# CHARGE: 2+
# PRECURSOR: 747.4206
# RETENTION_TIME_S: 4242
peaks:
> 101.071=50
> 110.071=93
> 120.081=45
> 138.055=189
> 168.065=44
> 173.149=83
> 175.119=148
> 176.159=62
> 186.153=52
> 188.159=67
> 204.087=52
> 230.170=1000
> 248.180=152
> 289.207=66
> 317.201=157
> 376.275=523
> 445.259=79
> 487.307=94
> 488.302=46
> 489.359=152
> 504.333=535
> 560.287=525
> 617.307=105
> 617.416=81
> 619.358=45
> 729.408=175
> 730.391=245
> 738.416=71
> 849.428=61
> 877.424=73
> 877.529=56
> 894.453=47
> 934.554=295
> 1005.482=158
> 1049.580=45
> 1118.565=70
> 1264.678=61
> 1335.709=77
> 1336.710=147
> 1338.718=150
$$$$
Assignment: (+229.16)-SQDGPYQIK(+229.16) (confidence 99%)
Modifications: a TMT 6/10/11-plex tag on the N-terminus and a TMT 6/10/11-plex tag on K9; Elemental formula: C61[13C]8H110N14[15N]2O20; Calculated monoisotopic mass: 1492.8291 Da; Precursor mass error: -1.7 ppm; Backbone bonds with an ion: 7 of 8; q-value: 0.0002; Protein's organism: Mus musculus; Precursor neutral mass: 1492.827 Da
Ions assigned: {"y1": 376.275, "y2": 489.359, "y3": 617.416, "y5": 877.529, "y6": 934.554, "y7": 1049.580, "b1": 317.201, "b2": 445.259, "b3": 560.287, "b4": 617.307, "b6": 877.424, "b7": 1005.482, "b8": 1118.565, "a1": 289.207, "a6": 849.428, "precursor-H2O++": 738.416, "Imm-Q": 101.071, "tag ion": 230.170}

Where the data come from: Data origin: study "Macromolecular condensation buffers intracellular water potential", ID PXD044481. The analysed material came from Mus musculus. Conditions of this sample: material: primary lung fibroblasts; tmt channels: control, hypoosmotic, hyperosmotic, low temperature, high temperature (duplicates) mixed in one run. For digestion, trypsin was used. Acquired on Q Exactive with HCD.